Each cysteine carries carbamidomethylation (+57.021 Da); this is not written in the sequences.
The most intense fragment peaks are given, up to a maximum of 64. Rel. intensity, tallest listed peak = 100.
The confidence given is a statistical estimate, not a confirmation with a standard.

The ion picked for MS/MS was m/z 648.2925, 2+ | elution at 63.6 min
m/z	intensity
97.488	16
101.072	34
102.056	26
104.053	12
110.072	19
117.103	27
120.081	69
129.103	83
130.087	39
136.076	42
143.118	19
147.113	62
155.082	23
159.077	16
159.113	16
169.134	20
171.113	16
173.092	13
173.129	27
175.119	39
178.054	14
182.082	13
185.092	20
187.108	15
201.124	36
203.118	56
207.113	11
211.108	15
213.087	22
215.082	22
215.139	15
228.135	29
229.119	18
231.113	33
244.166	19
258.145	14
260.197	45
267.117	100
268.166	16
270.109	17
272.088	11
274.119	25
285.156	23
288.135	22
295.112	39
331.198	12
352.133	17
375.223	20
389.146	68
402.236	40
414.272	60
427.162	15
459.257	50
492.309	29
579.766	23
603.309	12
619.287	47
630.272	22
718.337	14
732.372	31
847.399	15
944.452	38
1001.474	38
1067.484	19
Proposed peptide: M[Oxidation]FGPDICGPGTK [0.99]
Modifications: oxidation on M1; Formula: C55H86N14O18S2; Explained intensity: 41%; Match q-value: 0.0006; Specificity: one end was not made by the enzyme; Residues whose order the peaks leave open: M1-F2, P9-T11
Labelled peaks:
* 267.117 = a2
* 129.103 = y1-18
* 120.081 = immonium F
* 147.113 = y1
* 459.257 = y5
* 619.287 = y6
* 402.236 = y4
* 295.112 = b2
* 130.087 = y1-17
* 944.452 = y9
* 1001.474 = y10
* 231.113 = b2-64
* 732.372 = y7
* 288.135 = b3-64
* 352.133 = b3
* 270.109 = internal GPD
* 847.399 = y8
* 104.053 = immonium M

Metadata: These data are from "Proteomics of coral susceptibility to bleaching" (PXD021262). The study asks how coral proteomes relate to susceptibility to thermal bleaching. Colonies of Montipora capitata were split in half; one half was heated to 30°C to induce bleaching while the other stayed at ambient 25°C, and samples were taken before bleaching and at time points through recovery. The sample: organism: Montipora capitata; material: coral tissue and skeletal matrix. Cleavage enzyme: trypsin. The peptide ions were fragmented by HCD; the mass spectrometer was Q Exactive.